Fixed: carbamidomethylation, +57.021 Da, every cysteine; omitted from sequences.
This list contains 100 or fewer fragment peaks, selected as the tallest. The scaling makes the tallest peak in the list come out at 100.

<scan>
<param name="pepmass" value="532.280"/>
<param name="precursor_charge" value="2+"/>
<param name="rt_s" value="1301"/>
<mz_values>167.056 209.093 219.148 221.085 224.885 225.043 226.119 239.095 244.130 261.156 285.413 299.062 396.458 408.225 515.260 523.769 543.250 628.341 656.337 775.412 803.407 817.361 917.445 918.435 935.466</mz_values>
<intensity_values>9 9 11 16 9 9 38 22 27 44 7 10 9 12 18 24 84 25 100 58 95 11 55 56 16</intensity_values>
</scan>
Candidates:
#1 RQEEIFNK [0.99]
PTMs: none | Formula: C46H74N14O15 | Intensity explained: 70% | Cleavages seen: 4 of 7 | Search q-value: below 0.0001 | Organism: Aquifex aeolicus
Interpreted peaks:
mz,ion
261.156,y_2+
408.225,y_3+
543.250,b_4+
656.337,b_5+
803.407,b_6+
917.445,b_7+
244.130,y_2-NH3+
515.260,a_4+
628.341,a_5+
775.412,a_6+
523.769,precursor-NH3++

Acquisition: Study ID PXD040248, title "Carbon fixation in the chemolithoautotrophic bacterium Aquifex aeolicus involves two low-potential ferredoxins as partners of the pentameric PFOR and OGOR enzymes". In terms of species, the sample is from Aquifex aeolicus. The digesting enzyme was trypsin. MS instrument: Q Exactive | fragmentation: HCD.